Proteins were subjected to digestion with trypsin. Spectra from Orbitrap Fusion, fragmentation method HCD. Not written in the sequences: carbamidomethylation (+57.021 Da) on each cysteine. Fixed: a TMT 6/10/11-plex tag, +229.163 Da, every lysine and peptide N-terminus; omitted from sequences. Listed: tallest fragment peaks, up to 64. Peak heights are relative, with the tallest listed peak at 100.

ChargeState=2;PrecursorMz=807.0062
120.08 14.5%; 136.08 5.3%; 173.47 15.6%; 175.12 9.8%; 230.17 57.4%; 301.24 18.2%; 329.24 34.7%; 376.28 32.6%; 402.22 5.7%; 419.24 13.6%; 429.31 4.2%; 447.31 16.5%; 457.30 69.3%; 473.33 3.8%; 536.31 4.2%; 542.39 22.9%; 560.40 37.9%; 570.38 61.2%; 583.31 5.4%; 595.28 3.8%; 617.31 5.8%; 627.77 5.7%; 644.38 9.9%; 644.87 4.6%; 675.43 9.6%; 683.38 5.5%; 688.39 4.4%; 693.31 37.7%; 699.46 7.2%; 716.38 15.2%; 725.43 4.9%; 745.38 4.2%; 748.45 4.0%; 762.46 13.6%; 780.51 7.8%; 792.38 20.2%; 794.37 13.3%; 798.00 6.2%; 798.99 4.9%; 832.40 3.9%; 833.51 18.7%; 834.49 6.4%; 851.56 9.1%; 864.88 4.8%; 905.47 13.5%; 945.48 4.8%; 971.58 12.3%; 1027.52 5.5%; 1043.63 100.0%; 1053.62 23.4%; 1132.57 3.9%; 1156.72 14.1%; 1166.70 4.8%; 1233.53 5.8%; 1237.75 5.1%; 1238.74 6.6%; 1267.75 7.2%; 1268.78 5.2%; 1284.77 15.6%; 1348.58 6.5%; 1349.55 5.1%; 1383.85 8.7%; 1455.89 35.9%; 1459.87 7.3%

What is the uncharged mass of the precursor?
The expression (m/z − 1.00728) × 2 evaluates to 1611.998 Da.

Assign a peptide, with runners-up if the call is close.
VQLPIASDLAK
How sure: 99%
Also possible: none found

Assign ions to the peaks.
230.17 [tag ion]; 301.24 [a1]; 329.24 [b1]; 376.28 [y1]; 429.31 [a2]; 447.31 [y2]; 457.30 [b2]; 542.39 [a3]; 560.40 [y3]; 570.38 [b3]; 675.43 [y4]; 762.46 [y5]; 780.51 [b5]; 798.00 [prec-18(2+)]; 833.51 [y6]; 851.56 [b6]; 1043.63 [y8]; 1053.62 [b8]; 1156.72 [y9]; 1166.70 [b9]; 1237.75 [b10]; 1267.75 [y10-17]; 1284.77 [y10]